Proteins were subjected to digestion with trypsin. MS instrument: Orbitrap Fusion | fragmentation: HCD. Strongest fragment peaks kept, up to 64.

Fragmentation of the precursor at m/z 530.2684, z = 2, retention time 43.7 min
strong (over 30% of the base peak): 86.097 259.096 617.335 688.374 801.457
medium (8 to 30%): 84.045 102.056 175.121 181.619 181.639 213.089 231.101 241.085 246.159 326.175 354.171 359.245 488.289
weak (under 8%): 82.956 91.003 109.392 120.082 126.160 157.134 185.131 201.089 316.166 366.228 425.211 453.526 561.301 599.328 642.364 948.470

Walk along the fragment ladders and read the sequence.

Precursor (2+) at m/z 530.2684: neutral mass 1058.522 Da.

y series, read from the C-terminus, beginning at water plus a proton (19.018):
y1 175.121: +156.103 = R
y2 246.159: +71.038 = A
y3 359.245: +113.086 = L/I
y4 488.289: +129.044 = E
y5 617.335: +129.046 = E
y6 688.374: +71.039 = A
y7 801.457: +113.083 = L/I
From the end of the y ladder to the whole peptide (MH+): 258.07 = tentatively E + E

Putting the steps together: [258.07 Da]LAEELAR. This is not a full sequence. Mass does not tell L from I, so L stands for either.

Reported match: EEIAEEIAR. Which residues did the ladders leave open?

EE accounts for the 258.07 gap (calc. 258.085).
Peptide mass: 1058.524 Da (calculated).

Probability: 99%
Peak labels: 688.374 y6 | 86.097 imm. L/I | 617.335 y5 | 801.457 y7 | 259.096 b2 | 488.289 y4 | 354.171 b3-H2O | 231.101 a2 | 241.085 b2-H2O | 175.121 y1 | 246.159 y2 | 359.245 y3 | 102.056 a1 | 84.045 imm. E-H2O | 185.131 internal-IA | 425.211 b4-H2O | 599.328 y5-H2O | 201.089 internal-AE | 157.134 internal-IA-CO